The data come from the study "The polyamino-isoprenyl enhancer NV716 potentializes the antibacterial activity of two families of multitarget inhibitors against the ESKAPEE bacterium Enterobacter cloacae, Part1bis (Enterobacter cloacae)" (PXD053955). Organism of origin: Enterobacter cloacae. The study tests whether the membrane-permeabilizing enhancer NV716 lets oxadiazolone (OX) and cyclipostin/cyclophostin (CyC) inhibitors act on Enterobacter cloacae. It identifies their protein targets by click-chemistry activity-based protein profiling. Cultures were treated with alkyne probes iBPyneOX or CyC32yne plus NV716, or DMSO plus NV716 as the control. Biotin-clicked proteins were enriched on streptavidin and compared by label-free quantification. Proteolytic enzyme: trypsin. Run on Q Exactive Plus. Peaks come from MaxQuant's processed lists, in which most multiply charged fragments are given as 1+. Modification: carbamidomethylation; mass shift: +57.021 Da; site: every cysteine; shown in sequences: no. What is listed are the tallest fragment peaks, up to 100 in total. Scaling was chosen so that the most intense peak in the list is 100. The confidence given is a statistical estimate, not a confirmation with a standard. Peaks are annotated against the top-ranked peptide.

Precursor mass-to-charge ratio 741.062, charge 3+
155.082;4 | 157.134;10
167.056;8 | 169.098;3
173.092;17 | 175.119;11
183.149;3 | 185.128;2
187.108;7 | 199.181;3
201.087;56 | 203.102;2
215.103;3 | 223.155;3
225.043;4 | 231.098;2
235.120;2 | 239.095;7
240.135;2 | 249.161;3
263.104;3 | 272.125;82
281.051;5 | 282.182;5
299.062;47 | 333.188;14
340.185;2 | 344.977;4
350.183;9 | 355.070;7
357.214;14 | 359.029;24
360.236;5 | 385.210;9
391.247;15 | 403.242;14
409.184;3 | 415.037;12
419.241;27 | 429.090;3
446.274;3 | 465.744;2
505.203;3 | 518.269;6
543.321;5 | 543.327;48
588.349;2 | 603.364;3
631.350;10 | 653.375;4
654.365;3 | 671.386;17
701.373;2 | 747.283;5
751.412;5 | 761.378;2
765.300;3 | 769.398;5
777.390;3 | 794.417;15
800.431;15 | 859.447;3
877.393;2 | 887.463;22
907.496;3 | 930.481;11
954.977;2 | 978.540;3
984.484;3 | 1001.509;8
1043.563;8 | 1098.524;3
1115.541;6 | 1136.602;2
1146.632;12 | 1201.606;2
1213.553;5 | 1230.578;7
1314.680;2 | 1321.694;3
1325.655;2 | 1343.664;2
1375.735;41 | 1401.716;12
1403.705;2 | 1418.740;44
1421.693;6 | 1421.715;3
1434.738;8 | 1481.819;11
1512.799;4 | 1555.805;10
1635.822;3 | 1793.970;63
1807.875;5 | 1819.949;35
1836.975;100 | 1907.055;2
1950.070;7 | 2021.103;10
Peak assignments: y1 +R at 175.12, y3 +GK(+43.01) at 403.24, y4 +D at 518.27, y5 +L at 631.35, y6 +Y at 794.42, y7 +I at 907.50, y8 +A at 978.54, y10 +SA at 1136.60, y12 +GQ at 1321.69, y13 +P at 1418.74, y14 +H at 1555.81, y17 +PAL at 1836.98, y18 +I at 1950.07, y19 +A at 2021.10, b2 +AE at 201.09, b3 +A at 272.13, b4 +I at 385.21, b14 at 1314.68, y6-NH3 at 777.39, y13-NH3 at 1401.72, y14-H2O++ at 769.40, y17-NH3 at 1819.95, a2 at 173.09, a4 at 357.21, int PG at 155.08, int AI-CO at 157.13, int PA at 169.10, int AI at 185.13, int HP at 235.12, int AIP at 282.18, int PALH at 419.24
Ranking:
1. AEAIPALHPGQSAAIYLDGK(+43.01)R (very weak)
Measured neutral mass: 2220.164 Da